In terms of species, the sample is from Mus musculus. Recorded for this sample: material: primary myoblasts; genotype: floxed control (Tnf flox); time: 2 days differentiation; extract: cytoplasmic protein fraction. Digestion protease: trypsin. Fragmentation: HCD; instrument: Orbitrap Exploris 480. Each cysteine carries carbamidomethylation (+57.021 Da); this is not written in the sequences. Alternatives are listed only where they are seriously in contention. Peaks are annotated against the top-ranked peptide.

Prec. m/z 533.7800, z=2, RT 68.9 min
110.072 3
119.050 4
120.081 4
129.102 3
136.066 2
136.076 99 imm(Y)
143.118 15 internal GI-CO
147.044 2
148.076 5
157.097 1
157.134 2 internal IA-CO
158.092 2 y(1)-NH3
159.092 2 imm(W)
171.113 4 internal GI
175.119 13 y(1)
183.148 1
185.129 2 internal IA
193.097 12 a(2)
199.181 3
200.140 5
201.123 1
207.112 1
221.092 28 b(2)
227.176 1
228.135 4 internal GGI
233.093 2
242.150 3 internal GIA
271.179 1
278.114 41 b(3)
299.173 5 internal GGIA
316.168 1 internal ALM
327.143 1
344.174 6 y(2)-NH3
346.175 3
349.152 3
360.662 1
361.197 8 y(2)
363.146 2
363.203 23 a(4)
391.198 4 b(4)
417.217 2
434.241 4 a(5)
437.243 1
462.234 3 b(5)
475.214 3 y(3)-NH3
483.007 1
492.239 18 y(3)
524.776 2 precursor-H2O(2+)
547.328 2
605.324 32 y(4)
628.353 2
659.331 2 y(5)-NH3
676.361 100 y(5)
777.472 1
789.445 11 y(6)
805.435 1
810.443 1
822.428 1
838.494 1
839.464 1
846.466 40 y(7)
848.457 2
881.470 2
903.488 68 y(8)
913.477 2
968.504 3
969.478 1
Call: YGGIALMWR, probability 99%
PTMs: none | Molecular formula: C50H75N13O11S | Mass error: +2.3 ppm | Bonds covered: 8 of 8 | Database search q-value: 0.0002 | Protein match: 6-phosphogluconate dehydrogenase, decarboxylating (Pgd, Q9DCD0) | Location: 355-363 | Taxon: Mus musculus | Observed mass: 1065.545 Da | Cleavage: one end was not made by the enzyme